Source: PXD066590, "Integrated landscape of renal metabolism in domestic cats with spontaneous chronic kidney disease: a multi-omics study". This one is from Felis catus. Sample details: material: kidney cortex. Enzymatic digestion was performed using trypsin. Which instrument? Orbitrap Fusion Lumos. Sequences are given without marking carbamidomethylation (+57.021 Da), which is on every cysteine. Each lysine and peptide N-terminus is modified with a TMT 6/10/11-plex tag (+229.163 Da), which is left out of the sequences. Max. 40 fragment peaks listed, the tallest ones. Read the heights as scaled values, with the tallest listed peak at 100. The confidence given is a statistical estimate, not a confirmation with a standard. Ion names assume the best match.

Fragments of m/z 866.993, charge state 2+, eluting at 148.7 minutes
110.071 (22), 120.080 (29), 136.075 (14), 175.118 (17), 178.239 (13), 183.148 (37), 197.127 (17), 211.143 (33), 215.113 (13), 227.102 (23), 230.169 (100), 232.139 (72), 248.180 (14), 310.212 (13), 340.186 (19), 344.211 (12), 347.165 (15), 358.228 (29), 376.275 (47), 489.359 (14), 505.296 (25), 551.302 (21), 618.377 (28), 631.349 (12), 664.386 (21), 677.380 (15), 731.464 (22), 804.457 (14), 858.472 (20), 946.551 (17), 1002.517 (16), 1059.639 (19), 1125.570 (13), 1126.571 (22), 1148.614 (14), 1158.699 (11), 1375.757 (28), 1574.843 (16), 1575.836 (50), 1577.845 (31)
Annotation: y_1 +R (175.118); y_2 +G (232.139); y_3 +D (347.165); y_9 (1002.517); y_12 +FLL (1375.757); b_1 +Q (358.228); b_2 +F (505.296); b_3 +L (618.377); b_4 +L (731.464); b_6 +TN (946.551); b_7 +L (1059.639); b_8 +V (1158.699); y_2-NH3 (215.113); precursor-NH3²⁺ (858.472); imm F (120.080); intact tag (230.169)
Best candidate: QFLLTNLVEVDGR [99%]
PTMs: only the fixed ones
Cleavages seen: 10 of 12
Protein match: sn-1-specific diacylglycerol lipase ABHD11 (ABHD11, A0ABI8A0M6)
Location: 285-297
Observed mass: 1731.971 Da
Order not shown by the fragments: T5-N6, E9-V10